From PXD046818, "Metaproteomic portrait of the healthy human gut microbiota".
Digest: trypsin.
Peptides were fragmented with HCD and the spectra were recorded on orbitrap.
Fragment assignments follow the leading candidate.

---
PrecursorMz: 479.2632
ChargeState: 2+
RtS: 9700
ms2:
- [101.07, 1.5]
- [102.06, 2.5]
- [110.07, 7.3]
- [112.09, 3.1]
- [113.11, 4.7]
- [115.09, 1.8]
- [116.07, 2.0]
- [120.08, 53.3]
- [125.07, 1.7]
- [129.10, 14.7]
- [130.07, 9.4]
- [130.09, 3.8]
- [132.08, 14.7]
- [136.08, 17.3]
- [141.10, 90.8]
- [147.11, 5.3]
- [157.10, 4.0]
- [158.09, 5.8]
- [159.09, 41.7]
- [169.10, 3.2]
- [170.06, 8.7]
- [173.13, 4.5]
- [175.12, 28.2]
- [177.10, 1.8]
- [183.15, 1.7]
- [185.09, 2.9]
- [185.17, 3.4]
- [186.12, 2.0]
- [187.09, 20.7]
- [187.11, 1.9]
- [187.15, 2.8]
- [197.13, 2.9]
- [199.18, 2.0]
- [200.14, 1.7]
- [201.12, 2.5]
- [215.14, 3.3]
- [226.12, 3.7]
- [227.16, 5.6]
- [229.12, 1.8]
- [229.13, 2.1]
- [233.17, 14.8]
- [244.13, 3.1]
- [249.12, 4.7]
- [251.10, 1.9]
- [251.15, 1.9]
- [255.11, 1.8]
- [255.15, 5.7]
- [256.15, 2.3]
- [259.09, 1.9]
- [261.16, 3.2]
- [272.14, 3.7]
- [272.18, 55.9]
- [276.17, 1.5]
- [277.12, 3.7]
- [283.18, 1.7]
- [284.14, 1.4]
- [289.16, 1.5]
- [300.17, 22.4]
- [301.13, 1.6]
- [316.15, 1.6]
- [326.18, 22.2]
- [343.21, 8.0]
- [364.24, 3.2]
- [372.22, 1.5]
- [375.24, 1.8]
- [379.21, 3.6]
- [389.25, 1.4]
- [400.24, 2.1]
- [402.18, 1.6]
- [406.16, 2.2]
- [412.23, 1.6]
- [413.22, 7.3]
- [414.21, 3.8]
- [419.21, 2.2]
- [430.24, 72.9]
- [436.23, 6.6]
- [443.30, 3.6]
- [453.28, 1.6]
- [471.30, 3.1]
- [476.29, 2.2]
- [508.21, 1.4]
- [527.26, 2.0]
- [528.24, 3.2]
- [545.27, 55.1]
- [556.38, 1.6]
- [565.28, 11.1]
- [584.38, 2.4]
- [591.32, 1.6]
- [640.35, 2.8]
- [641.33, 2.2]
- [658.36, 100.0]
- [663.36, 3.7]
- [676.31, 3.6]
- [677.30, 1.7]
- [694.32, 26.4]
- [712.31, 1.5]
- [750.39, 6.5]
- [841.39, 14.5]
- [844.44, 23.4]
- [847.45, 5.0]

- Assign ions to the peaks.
  175.12: y1 +R, 343.21: y3 +PA, 430.24: y4 +S, 545.27: y5 +D, 658.36: y6 +I, 844.44: y7 +W, 300.17: b2 +LW, 158.09: y1-NH3, 229.13: y2-NH3, 326.18: y3-NH3, 412.23: y4-H2O, 413.22: y4-NH3, 527.26: y5-H2O, 528.24: y5-NH3, 640.35: y6-H2O, 641.33: y6-NH3, 414.21: y7-NH3^2, 272.18: a2, 141.10: int PA-CO, 157.10: int SP-CO, 169.10: int PA, 185.09: int SP, 316.15: int IDS, 112.09: imm(R-NH3), 159.09: imm(W)

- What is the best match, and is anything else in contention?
  LWIDSPAR
Estimated probability: 0.99

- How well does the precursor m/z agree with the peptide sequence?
  We calculate m/z 479.2613, so the error is +4.0 ppm.

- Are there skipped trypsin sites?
  Zero missed sites.

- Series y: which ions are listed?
  y1, y3, y4, y5, y6 and y7.

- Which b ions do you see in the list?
  b2.